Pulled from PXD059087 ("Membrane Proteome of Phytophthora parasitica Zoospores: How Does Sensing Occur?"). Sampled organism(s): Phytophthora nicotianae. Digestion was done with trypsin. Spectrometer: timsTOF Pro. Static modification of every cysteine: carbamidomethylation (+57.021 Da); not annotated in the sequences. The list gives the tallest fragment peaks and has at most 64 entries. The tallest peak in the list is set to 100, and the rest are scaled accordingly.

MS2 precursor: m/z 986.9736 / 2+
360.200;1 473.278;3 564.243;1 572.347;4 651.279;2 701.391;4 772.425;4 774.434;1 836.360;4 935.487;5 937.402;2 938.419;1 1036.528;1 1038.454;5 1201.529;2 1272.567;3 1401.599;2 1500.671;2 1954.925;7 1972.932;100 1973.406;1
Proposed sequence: PYVIVEAYTTGQSCAADK (99%)
PTMs: only the fixed ones; Elemental formula: C86H133N21O30S; Calculated mass: 1971.9248 Da; Bond coverage: 9 of 17; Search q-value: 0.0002; Precursor neutral mass: 1971.933 Da; Peptide ends: one end was not made by the enzyme; Residues the ladder does not order: P1-I4, G11-Q12, C14-K18
Peak annotations: b(4) at 473.28 | y(5) at 564.24 | b(5) at 572.35 | y(6) at 651.28 | b(6) at 701.39 | b(7) at 772.43 | y(8) at 836.36 | b(8) at 935.49 | y(9) at 937.40 | b(9) at 1036.53 | y(10) at 1038.45 | y(11) at 1201.53 | y(12) at 1272.57 | y(13) at 1401.60 | y(14) at 1500.67 | p at 1972.93